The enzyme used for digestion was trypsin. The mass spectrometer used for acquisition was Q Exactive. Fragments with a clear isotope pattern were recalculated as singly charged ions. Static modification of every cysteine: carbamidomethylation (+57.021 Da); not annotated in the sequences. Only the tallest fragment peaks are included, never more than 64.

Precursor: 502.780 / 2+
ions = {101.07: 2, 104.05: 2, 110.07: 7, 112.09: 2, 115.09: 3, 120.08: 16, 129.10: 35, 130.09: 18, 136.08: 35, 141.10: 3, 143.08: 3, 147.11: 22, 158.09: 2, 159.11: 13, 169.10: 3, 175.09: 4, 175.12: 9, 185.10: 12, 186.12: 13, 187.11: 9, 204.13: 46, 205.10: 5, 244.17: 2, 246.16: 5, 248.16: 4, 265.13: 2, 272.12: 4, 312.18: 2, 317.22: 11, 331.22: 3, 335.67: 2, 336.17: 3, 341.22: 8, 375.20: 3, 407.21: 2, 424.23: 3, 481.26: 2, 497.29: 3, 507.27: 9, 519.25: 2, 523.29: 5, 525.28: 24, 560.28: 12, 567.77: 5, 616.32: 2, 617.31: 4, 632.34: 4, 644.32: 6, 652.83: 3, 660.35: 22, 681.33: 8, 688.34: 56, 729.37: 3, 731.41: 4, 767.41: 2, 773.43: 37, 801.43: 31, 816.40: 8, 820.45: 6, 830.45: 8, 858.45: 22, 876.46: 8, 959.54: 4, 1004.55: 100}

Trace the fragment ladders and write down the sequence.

The precursor's neutral mass is 1003.545 Da, given m/z 502.780 and charge 2+.

The y-ion series, read from the C-terminus, with a start of 19.018 (water plus a proton):
y1 147.11: +128.09 = K
y2 204.13: +57.02 = G
y3 317.22: +113.09 = L/I
y ion 820.45: +503.23 = a gap, left open
MH+ - last y ion: 184.10 = maybe A + L/I, or P + S; order not shown

The b ions, taken from the N-terminus, build up from a proton (1.007):
b ion 185.10: +184.09 = maybe P + S; order not shown
b ion 424.23: +239.13 = a gap, left open
b ion 525.28: +101.05 = T
b ion 688.34: +163.06 = Y
b ion 801.43: +113.09 = L/I
b ion 858.45: +57.02 = G
Gap between the last b ion and the whole peptide (MH+, less water): 128.09 = K

These singly charged ions give only part of the sequence: <184.09><239.13>TYLGK. Any L could be I.

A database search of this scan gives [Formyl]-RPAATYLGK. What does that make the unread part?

The gap of 184.09 is [Formyl]-R, calculated 184.096.
The gap of 239.13 is PAA, calculated 239.127.
The peptide's calculated mass is 1003.545 Da.

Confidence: 85%
Annotation: 147.11 [y(1) +K]; 204.13 [y(2) +G]; 317.22 [y(3) +L]; 820.45 [y(8)]; 185.10 [b(1) +[Formyl]-R]; 424.23 [b(4) +PAA]; 525.28 [b(5) +T]; 688.34 [b(6) +Y]; 801.43 [b(7) +L]; 858.45 [b(8) +G]; 129.10 [y(1)-18]; 130.09 [y(1)-17]; 186.12 [y(2)-18]; 187.11 [y(2)-17]; 265.13 [b(2)-17]; 336.17 [b(3)-17]; 407.21 [b(4)-17]; 507.27 [b(5)-18]; 335.67 [b(6)-18^2+]; 660.35 [a(6)]; 773.43 [a(7)]; 830.45 [a(8)]; 1004.55 [parent]; 115.09 [int. AA-28]; 141.10 [int. PA-28]; 143.08 [int. AA]; 169.10 [int. PA]; 112.09 [Imm-R-17]; 136.08 [Imm-Y]